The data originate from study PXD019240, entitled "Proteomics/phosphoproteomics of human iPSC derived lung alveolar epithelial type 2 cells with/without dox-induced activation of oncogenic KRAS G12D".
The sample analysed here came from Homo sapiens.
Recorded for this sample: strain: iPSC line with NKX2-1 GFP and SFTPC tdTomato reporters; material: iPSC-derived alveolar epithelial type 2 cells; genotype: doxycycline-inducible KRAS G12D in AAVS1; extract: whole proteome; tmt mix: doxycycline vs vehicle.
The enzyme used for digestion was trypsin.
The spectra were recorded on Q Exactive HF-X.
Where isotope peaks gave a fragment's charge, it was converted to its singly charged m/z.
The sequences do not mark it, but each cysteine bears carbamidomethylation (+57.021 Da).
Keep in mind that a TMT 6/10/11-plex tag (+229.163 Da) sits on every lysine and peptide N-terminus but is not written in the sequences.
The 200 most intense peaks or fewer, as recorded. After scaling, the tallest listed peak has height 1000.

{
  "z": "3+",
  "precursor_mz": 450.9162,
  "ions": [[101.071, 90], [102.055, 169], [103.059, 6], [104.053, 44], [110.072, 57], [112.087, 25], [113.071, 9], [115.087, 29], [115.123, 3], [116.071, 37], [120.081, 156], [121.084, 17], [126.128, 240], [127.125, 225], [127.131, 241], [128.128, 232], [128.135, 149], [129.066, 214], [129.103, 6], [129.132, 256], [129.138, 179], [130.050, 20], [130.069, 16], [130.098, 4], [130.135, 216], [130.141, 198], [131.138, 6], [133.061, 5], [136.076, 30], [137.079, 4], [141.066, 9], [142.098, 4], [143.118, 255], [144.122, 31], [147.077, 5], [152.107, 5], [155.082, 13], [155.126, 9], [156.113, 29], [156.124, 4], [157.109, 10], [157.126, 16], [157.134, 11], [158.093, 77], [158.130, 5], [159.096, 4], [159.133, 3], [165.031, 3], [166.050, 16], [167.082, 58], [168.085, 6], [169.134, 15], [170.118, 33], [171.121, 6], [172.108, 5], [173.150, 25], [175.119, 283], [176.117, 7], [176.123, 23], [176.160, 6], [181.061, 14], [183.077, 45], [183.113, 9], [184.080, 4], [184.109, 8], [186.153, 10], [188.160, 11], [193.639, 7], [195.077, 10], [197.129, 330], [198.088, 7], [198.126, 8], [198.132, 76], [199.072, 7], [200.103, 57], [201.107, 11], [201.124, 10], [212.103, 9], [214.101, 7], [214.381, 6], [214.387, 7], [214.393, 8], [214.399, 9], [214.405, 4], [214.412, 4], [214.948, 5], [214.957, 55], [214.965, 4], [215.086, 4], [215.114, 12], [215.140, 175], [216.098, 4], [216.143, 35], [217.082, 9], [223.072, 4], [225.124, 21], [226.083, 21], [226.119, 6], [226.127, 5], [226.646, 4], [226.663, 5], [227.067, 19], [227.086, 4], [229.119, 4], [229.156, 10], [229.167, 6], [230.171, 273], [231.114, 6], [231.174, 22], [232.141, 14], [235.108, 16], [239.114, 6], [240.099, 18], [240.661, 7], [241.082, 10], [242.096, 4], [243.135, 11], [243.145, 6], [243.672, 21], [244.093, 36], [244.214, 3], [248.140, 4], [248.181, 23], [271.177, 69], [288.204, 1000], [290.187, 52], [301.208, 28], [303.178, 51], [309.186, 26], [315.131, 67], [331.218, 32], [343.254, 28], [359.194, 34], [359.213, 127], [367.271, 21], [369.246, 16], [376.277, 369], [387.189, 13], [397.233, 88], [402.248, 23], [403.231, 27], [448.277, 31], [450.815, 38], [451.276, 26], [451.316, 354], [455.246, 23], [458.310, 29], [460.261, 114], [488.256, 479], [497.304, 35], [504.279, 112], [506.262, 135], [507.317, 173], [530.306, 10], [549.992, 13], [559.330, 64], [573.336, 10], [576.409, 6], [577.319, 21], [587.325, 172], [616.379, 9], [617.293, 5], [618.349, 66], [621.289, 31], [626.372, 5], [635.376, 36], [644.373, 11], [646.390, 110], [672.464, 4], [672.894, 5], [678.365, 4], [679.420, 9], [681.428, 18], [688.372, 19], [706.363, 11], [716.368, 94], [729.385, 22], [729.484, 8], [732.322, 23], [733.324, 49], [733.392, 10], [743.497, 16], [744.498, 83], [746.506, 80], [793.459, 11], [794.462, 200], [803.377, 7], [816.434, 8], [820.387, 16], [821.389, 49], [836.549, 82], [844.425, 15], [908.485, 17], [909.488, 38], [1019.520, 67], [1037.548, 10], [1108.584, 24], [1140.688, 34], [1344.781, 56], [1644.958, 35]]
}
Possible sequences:
1. EEVEQMK - 98%
PTMs: only the fixed ones
Precursor error: +0.1 ppm
Backbone bonds with an ion: 6 of 6
Source protein: Hsp70-binding protein 1 (HSPBP1, Q9NZL4)
Order taken from the database: none
Annotated peaks:
- 101.071: imm Q
- 102.055: imm E
- 103.059: imm E isotope
- 104.053: imm M
- 126.128: tag reporter
- 127.125: tag reporter
- 127.131: tag reporter
- 128.128: tag reporter
- 128.135: tag reporter
- 129.132: tag reporter
- 129.138: tag reporter
- 130.135: tag reporter
- 130.141: tag reporter
- 131.138: tag reporter
- 230.171: intact tag
- 231.174: intact tag isotope
- 331.218: a1
- 359.213: b1
- 376.277: y1
- 460.261: a2
- 488.256: b2
- 507.317: y2
- 559.330: a3
- 587.325: b3
- 618.349: y3-NH3
- 635.376: y3
- 688.372: a4
- 716.368: b4
- 816.434: a5
- 844.425: b5